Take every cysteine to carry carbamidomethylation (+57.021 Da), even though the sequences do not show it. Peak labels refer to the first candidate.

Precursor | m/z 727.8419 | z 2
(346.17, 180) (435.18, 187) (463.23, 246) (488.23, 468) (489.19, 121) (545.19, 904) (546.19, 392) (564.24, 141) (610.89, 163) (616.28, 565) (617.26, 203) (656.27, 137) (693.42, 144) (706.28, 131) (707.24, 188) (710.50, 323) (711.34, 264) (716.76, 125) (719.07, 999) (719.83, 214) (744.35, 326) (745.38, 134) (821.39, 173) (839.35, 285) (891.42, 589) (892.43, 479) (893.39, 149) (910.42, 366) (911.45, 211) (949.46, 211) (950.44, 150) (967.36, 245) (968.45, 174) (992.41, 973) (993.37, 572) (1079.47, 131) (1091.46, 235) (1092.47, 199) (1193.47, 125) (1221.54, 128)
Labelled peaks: 346.17 [b3-H2O], 435.18 [a4], 463.23 [b4], 488.23 [y4], 489.19 [y4 iso1], 545.19 [y5], 546.19 [y5 iso1], 564.24 [b5], 610.89 [y11++], 616.28 [y6], 617.26 [y6 iso1], 711.34 [b6], 719.07 [p-H2O++], 744.35 [y7], 745.38 [y7 iso1], 821.39 [b7-H2O], 839.35 [b7], 891.42 [y8], 910.42 [b8], 911.45 [b8 iso1], 949.46 [b9-H2O], 967.36 [b9], 968.45 [b9 iso1], 992.41 [y9], 993.37 [y9 iso1], 1091.46 [y10], 1092.47 [y10 iso1], 1193.47 [b11]
Rank 1: FSEVTFQAGPEDK - 99%
Mods: none
Precursor mass error: -2.3 ppm
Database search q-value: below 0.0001
Measured neutral mass: 1453.669 Da
Order not shown by the fragments: F1-S2, P10-E11, D12-K13

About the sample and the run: The biological material was derived from Magallana gigas. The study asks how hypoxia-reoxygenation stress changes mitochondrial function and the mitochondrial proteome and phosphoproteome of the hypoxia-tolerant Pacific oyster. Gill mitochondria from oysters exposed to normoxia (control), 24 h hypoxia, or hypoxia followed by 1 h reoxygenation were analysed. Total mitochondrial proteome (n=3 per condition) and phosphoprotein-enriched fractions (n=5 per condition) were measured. Proteins were subjected to digestion with trypsin. Dissociation method: CID. Low-resolution MS/MS; allow 0.5 m/z on fragment masses.